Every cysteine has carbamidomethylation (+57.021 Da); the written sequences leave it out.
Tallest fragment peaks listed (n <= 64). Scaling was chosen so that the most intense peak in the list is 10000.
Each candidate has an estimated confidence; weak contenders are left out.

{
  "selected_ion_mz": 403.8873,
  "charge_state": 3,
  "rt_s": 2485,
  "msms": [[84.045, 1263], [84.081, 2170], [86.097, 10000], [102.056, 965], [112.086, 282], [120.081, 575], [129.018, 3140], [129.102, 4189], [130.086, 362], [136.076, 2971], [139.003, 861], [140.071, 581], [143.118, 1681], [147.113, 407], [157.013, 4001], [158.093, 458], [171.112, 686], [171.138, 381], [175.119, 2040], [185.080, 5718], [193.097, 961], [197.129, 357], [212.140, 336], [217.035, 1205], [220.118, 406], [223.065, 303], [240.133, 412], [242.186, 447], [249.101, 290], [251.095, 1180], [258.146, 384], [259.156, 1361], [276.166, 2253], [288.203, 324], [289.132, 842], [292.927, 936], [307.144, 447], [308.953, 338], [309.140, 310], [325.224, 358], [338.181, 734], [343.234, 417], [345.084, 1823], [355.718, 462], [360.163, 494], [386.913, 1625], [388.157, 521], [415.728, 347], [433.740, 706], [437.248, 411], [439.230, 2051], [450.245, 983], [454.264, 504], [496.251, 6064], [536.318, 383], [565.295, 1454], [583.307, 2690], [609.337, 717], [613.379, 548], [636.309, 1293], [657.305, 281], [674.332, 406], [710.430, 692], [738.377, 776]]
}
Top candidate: ETIKEIGYTR
P(correct): 99%
Monoisotopic mass: 1208.6401 Da
Mass error: -0.0 ppm
Explained intensity: 45%
Bonds covered: 7 of 9
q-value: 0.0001
Protein match: S-adenosylmethionine synthase (metK, A0ABM5M0D9)
Neutral mass: 1208.640 Da
Marked peaks: 175.119 [y1] | 276.166 [y2] | 439.230 [y3] | 220.118 [y3++] | 496.251 [y4] | 609.337 [y5] | 738.377 [y6] | 433.740 [y7++] | 158.093 [y1-NH3] | 454.264 [b4-H2O] | 583.307 [b5-H2O] | 102.056 [a1] | 325.224 [int. TIK-H2O] | 343.234 [int. TIK] | 84.045 [imm(E-H2O)] | 84.081 [imm(K-NH3)] | 86.097 [imm(L/I)] | 112.086 [imm(R-NH3)] | 136.076 [imm(Y)]

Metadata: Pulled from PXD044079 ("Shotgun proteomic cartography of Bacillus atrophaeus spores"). The sample was sourced from Bacillus atrophaeus ATCC 9372. Conditions of this sample: strain: ATCC 9372; material: spores; extract: SDS-PAGE single band, trypsin digest. Digestion enzyme: trypsin. The instrument in this experiment was Q Exactive HF.